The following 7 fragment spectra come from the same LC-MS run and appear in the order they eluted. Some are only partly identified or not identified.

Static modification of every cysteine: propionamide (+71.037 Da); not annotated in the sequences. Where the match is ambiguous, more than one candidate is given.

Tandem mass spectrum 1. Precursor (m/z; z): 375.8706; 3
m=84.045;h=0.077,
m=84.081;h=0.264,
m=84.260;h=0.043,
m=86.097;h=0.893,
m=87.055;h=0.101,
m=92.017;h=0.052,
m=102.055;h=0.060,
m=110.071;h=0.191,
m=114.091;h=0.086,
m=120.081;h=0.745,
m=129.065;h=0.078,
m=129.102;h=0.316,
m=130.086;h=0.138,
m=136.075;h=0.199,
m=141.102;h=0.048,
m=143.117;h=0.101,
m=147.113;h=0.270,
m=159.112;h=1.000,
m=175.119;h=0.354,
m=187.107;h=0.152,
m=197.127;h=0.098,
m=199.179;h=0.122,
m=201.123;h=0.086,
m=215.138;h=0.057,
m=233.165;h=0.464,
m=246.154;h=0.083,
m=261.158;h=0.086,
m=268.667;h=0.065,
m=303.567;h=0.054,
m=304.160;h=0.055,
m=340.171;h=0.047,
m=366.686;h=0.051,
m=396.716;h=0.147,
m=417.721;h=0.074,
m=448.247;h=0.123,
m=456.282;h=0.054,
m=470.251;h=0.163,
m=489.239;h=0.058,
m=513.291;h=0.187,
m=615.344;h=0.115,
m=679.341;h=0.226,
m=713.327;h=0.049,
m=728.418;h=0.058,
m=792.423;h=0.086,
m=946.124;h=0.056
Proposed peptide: SVFLEQM(ox)KK - medium
Ions assigned:
84.045,Imm-E-18
84.081,Imm-K-17
86.097,Imm-L/I
102.055,Imm-E
120.081,Imm-F
129.102,y1-18
130.086,y1-17
147.113,y1
159.112,a2
187.107,b2
233.165,FL-28 internal
261.158,FL internal
340.171,y5^2
396.716,y6^2
470.251,y7^2
615.344,y5-64
679.341,y5
792.423,y6

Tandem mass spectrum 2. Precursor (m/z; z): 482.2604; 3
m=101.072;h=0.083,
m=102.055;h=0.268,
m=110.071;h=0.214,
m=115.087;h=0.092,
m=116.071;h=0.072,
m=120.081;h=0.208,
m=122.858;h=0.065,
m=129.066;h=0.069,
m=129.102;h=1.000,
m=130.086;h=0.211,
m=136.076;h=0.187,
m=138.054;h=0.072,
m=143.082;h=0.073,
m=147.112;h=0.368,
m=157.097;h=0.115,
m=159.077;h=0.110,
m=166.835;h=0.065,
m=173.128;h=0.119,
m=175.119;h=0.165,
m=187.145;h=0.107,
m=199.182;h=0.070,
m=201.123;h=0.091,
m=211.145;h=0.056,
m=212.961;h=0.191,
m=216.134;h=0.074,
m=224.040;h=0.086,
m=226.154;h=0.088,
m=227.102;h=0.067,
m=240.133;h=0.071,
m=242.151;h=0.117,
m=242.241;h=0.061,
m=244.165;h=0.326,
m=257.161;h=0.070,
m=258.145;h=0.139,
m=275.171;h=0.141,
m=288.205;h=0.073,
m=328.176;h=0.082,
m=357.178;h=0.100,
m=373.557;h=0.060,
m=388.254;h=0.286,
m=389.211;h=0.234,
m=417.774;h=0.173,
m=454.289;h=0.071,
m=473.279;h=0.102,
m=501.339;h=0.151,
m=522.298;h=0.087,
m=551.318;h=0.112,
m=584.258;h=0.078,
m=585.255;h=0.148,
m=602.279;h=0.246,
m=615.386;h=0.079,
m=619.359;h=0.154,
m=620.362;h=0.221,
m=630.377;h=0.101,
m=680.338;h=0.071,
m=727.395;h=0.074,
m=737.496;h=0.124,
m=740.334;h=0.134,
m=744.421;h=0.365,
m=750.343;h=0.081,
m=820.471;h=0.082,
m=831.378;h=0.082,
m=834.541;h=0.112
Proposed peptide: SKEQEVNELLQK - high
Theoretical neutral mass: 1443.7569 Da
Precursor mass error: +1.7 ppm
Ions assigned:
101.072,Imm-Q
102.055,Imm-E
129.102,y1-18
130.086,y1-17
147.112,y1
216.134,b2
257.161,y2-18
258.145,y2-17
275.171,y2
357.178,QEV internal
388.254,y3
501.339,y4
585.255,b5-17
602.279,b5
630.377,y5
727.395,y6-17
744.421,y6

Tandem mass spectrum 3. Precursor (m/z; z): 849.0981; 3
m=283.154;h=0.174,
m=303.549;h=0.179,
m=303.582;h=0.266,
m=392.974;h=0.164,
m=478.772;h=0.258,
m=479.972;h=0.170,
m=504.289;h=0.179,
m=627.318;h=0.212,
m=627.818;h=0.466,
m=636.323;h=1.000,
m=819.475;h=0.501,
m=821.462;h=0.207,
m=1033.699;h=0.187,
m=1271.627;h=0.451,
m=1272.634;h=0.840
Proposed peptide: no reliable match

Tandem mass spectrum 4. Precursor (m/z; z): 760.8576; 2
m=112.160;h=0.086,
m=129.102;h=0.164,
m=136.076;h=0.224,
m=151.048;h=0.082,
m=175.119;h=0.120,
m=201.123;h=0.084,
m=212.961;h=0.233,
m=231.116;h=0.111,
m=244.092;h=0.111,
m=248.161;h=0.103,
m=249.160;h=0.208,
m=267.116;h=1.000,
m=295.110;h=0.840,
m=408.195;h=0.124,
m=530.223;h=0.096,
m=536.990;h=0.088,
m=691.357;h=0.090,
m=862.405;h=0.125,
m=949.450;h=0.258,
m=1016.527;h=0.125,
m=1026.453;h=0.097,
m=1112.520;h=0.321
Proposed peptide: no reliable match

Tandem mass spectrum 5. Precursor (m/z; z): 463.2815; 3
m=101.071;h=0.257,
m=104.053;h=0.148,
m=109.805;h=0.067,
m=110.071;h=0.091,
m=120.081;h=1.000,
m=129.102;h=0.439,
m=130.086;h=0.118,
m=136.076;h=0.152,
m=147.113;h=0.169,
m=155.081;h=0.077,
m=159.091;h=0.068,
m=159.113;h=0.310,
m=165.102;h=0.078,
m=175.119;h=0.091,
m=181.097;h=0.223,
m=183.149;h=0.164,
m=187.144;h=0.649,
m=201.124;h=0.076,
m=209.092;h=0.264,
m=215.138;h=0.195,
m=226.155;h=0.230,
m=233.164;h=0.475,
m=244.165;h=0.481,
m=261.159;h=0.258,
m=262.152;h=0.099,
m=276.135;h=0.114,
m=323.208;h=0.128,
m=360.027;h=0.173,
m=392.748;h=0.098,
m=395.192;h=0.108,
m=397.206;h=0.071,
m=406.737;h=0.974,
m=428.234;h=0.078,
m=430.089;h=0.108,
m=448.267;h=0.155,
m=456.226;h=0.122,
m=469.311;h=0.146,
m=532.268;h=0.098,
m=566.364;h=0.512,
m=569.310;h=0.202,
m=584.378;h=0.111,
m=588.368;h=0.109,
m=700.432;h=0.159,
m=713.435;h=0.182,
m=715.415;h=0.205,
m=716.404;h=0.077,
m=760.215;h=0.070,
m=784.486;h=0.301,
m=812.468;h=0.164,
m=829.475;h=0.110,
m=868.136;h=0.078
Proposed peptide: no reliable match

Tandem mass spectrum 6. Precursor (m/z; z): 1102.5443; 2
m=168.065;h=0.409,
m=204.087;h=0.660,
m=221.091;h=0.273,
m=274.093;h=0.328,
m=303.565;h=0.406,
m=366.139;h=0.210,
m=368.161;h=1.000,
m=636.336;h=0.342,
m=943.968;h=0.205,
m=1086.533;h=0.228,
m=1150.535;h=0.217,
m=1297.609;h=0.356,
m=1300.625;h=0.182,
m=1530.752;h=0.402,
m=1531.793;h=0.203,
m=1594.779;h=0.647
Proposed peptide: unidentified
Several fragments fit a peptide of similar m/z: GYFIQPTVFGDVQDGM(ox)TIAK, 2+, precursor 1102.04. Ions: b2 221.091, b3 368.161, y6 636.336, y11 1150.535, y12 1297.609, y15 1594.779

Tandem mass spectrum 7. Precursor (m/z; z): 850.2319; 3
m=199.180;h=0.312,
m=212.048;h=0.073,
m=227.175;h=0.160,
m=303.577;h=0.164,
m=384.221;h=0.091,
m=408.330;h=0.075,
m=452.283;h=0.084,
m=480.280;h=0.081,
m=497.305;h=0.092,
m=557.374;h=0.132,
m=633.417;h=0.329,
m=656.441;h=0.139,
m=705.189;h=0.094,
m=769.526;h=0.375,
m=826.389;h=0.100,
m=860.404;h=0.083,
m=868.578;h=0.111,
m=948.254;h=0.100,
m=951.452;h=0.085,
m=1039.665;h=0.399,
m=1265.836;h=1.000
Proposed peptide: no peptide assigned

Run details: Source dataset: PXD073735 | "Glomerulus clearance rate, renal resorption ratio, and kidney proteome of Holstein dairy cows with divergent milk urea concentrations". The sample analysed here came from Bos taurus. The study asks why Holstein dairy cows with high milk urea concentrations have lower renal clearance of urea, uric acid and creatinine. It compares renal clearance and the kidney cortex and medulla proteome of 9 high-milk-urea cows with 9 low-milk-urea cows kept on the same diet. Conditions of this sample: strain: German Holstein; material: kidney cortex and medulla; medium: total mixed ration, 15% crude protein. Digested with trypsin. MS used: Q Exactive HF.